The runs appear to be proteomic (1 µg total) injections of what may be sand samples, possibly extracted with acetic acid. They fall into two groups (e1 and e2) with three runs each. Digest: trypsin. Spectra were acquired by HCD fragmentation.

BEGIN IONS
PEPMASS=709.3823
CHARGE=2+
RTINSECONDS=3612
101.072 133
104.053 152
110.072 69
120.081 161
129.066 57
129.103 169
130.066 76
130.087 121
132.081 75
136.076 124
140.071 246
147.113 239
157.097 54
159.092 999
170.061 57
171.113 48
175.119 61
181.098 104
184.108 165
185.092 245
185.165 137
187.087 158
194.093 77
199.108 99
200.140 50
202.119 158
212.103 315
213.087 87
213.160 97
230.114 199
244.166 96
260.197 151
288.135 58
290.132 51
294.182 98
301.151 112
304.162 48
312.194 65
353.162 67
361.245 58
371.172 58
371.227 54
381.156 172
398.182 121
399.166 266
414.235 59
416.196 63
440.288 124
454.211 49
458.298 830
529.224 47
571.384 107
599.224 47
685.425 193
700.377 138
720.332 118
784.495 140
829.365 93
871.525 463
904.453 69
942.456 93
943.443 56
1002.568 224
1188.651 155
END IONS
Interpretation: QTWMSVNLPTIK - high, 99%
Chemical formula: C64H104N16O18S
Theoretical neutral mass: 1416.7435 Da
Error: +4.6 ppm
Share of listed intensity explained: 70%
Bond coverage: 10 of 11
Measured neutral mass: 1416.750 Da
Peak annotations: y1 +K (147.113), y2 +I (260.197), y3 +T (361.245), y4 +P (458.298), y5 +L (571.384), y6 +N (685.425), y7 +V (784.495), y8 +S (871.525), y9 +M (1002.568), y10 +W (1188.651), b2 +QT (230.114), b3 +W (416.196), y1-H2O (129.103), y1-NH3 (130.087), y4-H2O (440.288), b2-H2O (212.103), b2-NH3 (213.087), b3-H2O (398.182), b3-NH3 (399.166), b4-H2O (529.224), b7-H2O (829.365), b8-H2O (942.456), b8-NH3 (943.443), a1 (101.072), a2 (202.119), prec-H2O^2 (700.377), internal PT-CO (171.113), internal PT-H2O (181.098), internal PT (199.108), internal TW (288.135), internal LPT-H2O (294.182), internal SVN (301.151), internal LPT (312.194), internal SVNL (414.235), immonium M (104.053), immonium W (159.092)